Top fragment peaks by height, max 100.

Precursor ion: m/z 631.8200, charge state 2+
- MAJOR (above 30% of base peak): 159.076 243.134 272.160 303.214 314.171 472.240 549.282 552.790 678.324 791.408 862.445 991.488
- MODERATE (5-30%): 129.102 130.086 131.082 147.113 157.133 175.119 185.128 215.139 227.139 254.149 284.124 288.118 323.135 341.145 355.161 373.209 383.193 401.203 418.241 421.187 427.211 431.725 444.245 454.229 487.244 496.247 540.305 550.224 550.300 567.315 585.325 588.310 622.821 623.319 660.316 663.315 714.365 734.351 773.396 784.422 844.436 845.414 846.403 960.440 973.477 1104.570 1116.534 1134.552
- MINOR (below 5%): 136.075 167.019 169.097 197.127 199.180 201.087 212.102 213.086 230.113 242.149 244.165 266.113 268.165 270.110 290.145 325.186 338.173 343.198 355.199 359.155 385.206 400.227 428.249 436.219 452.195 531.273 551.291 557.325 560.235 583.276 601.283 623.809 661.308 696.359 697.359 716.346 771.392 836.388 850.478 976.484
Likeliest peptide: SALQ(+0.98)ALEMDRK
Match confidence: strong, 90%
Calculated monoisotopic mass: 1261.6336 Da
Mass error: -6.5 ppm
Intensity explained: 80%
Bonds covered: 10 of 10
Protein match: Spliceosome associated factor 3, U4/U6 recycling protein (SART3, Q15020)
Stretches of unproven order: none
Ion assignments:
y1-H2O 129.102
y1-NH3 130.086
a2 131.082
y1 147.113
internal AL-CO 157.133
b2 159.076
internal AL 185.128
internal Q(+0.98)A 201.087
internal LQ(+0.98)-CO 215.139
internal LQ(+0.98) 243.134
a3 244.165
b3-H2O 254.149
b3 272.160
y2 303.214
internal ALQ(+0.98) 314.171
a4 373.209
b4-H2O 383.193
internal ALQ(+0.98)A 385.206
y3-H2O 400.227
b4 401.203
y3 418.241
y7²⁺ 431.725
a5 444.245
b5-H2O 454.229
b5 472.240
y8-H2O²⁺ 487.244
y8²⁺ 496.247
y4-H2O 531.273
y4 549.282
y9²⁺ 552.790
b6-H2O 567.315
b6 585.325
y10²⁺ 588.310
prec-H2O²⁺ 622.821
y5-H2O 660.316
y5 678.324
b7-H2O 696.359
b7 714.365
y6-H2O 773.396
y6 791.408
y7-H2O 844.436
b8 845.414
y7 862.445
b9 960.440
y8-H2O 973.477
y8 991.488
y9 1104.570
b10 1116.534

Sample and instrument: The sample derives from Homo sapiens. Protease used: trypsin. Fragmented by HCD.